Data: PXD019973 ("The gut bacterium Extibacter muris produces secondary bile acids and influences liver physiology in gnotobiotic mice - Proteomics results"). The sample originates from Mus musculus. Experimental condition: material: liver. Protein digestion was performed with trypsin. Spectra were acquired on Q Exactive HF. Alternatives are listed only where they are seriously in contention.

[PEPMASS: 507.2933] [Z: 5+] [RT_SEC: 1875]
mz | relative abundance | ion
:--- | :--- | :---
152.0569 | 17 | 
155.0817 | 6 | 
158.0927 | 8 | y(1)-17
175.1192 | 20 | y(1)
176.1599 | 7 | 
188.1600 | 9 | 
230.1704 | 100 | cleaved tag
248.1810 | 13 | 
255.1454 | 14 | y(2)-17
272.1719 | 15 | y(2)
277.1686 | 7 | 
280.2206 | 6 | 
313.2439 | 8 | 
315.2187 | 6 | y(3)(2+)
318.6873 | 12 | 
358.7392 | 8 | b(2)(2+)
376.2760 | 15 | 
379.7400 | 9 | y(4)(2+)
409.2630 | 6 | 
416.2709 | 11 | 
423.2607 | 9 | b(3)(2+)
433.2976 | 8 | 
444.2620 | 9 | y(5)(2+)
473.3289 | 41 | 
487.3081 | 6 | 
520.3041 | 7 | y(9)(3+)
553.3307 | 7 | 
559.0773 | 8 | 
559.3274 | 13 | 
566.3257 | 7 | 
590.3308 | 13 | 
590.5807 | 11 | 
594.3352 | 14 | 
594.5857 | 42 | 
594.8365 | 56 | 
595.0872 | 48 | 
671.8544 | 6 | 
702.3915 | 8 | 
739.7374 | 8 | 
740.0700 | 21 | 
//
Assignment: (tmt)-K(tmt)EEEGQK(tmt)EEEK(tmt)PR
Match confidence: firm
Alternative assignments: n/a
Modifications: a TMT 6/10/11-plex tag on the N-terminus, a TMT 6/10/11-plex tag on K1, a TMT 6/10/11-plex tag on K7 and a TMT 6/10/11-plex tag on K11; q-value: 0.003; From protein: PC4 and SFRS1-interacting protein (Psip1, Q99JF8); Protein positions: 232-244; Species: Mus musculus; Precursor neutral mass: 2531.430 Da; Order taken from the database: K1-E2, G5-E8